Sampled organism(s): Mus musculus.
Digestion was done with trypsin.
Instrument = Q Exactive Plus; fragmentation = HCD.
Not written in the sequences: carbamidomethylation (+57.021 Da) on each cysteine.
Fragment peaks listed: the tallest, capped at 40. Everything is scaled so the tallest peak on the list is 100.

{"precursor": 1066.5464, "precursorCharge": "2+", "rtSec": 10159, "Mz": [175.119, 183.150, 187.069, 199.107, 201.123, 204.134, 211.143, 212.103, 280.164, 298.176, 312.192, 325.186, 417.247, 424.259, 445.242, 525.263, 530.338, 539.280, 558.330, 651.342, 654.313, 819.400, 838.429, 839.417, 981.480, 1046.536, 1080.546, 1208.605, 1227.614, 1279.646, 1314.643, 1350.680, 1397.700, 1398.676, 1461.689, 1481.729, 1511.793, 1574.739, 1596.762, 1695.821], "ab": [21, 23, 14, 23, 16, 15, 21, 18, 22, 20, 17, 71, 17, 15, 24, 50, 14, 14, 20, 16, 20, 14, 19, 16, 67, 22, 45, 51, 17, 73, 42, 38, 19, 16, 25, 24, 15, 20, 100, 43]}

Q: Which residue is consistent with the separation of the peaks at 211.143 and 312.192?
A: A gap of 101.049 fits threonine (T), residue mass 101.048.

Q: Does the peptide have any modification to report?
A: Yep: oxidation on M7.

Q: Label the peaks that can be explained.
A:
m/z 204.134: y2
m/z 525.263: y5
m/z 654.313: y6
m/z 838.429: y8
m/z 1080.546: y10
m/z 1227.614: y11
m/z 1314.643: y12
m/z 1461.689: y13
m/z 211.143: b2
m/z 312.192: b3
m/z 558.330: b5
m/z 183.150: a2
m/z 280.164: int. PTV-H2O
m/z 298.176: int. PTV
m/z 445.242: int. PTVF

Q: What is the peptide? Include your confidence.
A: IPTVFLM(ox)SFLEALETGYGK - 90%

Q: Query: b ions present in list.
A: b2, b3 and b5.

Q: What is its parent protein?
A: Dual specificity calcium/calmodulin-dependent 3',5'-cyclic nucleotide phosphodiesterase 1B (Pde1b, Q01065), residues 198 to 216.